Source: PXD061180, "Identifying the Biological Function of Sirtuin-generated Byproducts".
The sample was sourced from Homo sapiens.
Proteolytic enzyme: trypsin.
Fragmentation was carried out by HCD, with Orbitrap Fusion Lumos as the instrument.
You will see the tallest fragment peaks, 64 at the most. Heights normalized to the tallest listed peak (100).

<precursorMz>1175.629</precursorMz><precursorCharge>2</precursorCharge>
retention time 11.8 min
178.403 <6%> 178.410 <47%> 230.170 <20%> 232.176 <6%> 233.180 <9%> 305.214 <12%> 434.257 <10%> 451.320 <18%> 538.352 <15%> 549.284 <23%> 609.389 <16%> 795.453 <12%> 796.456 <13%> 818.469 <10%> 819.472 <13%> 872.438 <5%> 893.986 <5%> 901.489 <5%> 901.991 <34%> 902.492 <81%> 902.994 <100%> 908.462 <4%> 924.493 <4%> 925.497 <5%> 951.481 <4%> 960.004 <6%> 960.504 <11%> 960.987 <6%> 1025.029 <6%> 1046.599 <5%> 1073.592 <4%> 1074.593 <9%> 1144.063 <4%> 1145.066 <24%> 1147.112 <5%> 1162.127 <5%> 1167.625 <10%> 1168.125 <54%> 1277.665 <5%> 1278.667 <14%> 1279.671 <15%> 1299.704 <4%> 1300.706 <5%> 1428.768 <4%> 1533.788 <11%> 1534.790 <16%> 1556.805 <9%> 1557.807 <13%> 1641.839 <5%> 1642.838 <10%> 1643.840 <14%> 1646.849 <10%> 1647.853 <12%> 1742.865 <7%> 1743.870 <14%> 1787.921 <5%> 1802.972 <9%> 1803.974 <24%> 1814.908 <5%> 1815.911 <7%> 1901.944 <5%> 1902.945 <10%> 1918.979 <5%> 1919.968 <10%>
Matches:
  [TMTpro]-EDLRPSAPQQEGEASK[TMTpro] [0.90]
Elemental formula: C87[13C]14H166N24[15N]4O35
Backbone bonds with an ion: 9 of 15
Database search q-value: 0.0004
Source protein: Gamma-synuclein (SNCG, O76070)
Location: 98-113
Species: Homo sapiens
Measured neutral mass: 2349.243 Da
Residues the ladder does not order: L3-R4, P5-A7, P8-Q10, G12-E13
Fragment annotation: 549.284 -> b2, 451.320 -> y1, 609.389 -> y3, 538.352 -> y2, 796.456 -> y5 M+1, 795.453 -> y5, 305.214 -> tag ion, 434.257 -> b1, 818.469 -> b4, 1277.665 -> y9, 901.489 -> y14++, 925.497 -> y6 M+1, 1073.592 -> b7, 924.493 -> y6